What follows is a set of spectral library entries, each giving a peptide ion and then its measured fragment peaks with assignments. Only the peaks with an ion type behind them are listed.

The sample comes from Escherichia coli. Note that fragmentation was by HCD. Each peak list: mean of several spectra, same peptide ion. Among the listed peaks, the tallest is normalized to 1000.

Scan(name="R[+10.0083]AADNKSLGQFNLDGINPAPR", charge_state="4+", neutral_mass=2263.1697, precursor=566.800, ms2=[(101.071, 167, "imm. Q"), (120.080, 195, "imm. F"), (173.128, 1000, "internal-SL-CO"), (175.118, 133, "y1"), (183.112, 95, "internal-SL-H2O"), (186.087, 290, "internal-GQ"), (187.071, 69, "internal-AD"), (201.122, 633, "internal-SL"), (240.133, 72, "internal-SLG-H2O"), (255.144, 276, "y2-NH3"), (258.144, 132, "internal-SLG"), (262.117, 97, "internal-FN"), (272.171, 311, "y2"), (299.170, 72, "internal-LGQ"), (333.155, 84, "internal-GQF"), (386.202, 70, "internal-SLGQ"), (423.232, 70, "y4-NH3"), (440.260, 668, "y4"), (537.275, 102, "y5-NH3"), (554.302, 444, "y5"), (667.386, 83, "y6"), (724.407, 997, "y7"), (839.434, 798, "y8"), (952.518, 305, "y9"), (1066.560, 506, "y10"), (1213.628, 392, "y11"), (1398.709, 77, "y13"), (1399.716, 84, "y13 M+1")])
How sure: 99%

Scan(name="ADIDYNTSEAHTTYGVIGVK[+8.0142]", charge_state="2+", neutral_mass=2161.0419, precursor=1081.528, ms2=[(110.071, 705, "imm. H"), (136.075, 839, "imm. Y"), (137.116, 605, "y1-H2O"), (155.127, 1000, "y1"), (159.076, 220, "a2"), (187.071, 510, "b2"), (209.103, 157, "internal-AH"), (216.097, 237, "internal-NT"), (239.113, 151, "internal-HT"), (251.102, 443, "internal-DY-CO"), (254.195, 247, "y2"), (272.160, 112, "a3"), (278.112, 210, "internal-YN"), (279.097, 266, "internal-DY"), (300.154, 259, "b3"), (311.216, 928, "y3"), (344.144, 322, "internal-DID"), (415.181, 613, "b4"), (424.300, 635, "y4"), (580.389, 323, "y6"), (743.452, 209, "y7"), (844.500, 259, "y8"), (945.547, 302, "y9"), (1153.644, 146, "y11")])
How sure: 99%